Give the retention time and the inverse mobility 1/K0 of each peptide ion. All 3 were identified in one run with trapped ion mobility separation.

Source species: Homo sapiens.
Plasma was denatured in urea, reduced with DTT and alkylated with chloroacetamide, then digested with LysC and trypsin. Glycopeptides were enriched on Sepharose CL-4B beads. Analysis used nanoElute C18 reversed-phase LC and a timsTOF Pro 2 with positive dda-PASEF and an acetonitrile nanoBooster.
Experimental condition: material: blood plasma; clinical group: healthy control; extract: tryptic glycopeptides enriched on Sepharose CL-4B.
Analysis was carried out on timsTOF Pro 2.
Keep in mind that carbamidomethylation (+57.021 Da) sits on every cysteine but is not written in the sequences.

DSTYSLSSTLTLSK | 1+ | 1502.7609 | 10.4 min | 1.755
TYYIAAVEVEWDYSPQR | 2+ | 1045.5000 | 12.6 min | 1.246
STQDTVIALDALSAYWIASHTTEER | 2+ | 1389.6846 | 14.9 min | 1.695